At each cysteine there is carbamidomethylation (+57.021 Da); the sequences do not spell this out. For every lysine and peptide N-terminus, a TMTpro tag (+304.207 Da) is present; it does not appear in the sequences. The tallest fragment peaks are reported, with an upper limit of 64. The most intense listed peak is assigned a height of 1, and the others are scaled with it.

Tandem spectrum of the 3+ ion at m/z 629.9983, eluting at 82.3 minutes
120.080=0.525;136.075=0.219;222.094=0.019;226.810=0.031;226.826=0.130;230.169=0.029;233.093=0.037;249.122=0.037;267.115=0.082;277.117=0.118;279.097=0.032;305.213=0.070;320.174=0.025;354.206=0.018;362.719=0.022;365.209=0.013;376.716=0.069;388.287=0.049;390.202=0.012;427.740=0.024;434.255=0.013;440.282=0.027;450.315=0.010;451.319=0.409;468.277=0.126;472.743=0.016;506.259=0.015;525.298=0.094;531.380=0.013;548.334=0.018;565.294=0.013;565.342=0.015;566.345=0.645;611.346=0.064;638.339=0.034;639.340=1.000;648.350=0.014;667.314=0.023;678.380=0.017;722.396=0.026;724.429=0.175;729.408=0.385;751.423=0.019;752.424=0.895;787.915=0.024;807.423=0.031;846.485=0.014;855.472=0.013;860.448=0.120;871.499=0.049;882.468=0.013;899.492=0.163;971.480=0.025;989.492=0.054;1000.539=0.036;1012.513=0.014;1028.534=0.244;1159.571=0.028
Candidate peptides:
- YGNLFEMYDK (99%)
Mods: only the fixed ones
Chemical formula: C75[13C]14H132N14[15N]4O24S
Calculated monoisotopic mass: 1886.9734 Da
Precursor mass error: -0.2 ppm
Matched intensity: 87%
Backbone bonds with an ion: 9 of 9
Species: Bdellovibrio bacteriovorus
Neutral mass: 1886.973 Da
What each peak is: 451.319 (y1), 566.345 (y2), 729.408 (y3), 365.209 (y3++), 860.448 (y4), 989.492 (y5), 468.277 (b1), 525.298 (b2), 639.340 (b3), 752.424 (b4), 899.492 (b5), 1028.534 (b6), 1159.571 (b7), 548.334 (y2-H2O), 971.480 (y5-H2O), 882.468 (b5-NH3), 440.282 (a1), 611.346 (a3), 724.429 (a4), 871.499 (a5), 1000.539 (a6), 249.122 (int FE-CO), 277.117 (int FE), 279.097 (int YD), 390.202 (int LFE), 120.080 (immonium F), 136.075 (immonium Y), 305.213 (cleaved tag)

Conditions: organism=Bdellovibrio bacteriovorus HD100. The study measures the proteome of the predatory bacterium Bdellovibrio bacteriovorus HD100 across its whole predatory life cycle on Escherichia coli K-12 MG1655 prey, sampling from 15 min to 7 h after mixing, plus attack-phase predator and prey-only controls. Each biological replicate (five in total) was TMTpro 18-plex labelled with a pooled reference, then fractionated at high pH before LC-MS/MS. The sample: strain: HD100 and K-12 MG1655; material: cell pellet; genotype: wild type; medium: Ca/HEPES buffer. The protease used was trypsin. Acquisition was done on Orbitrap Fusion Lumos.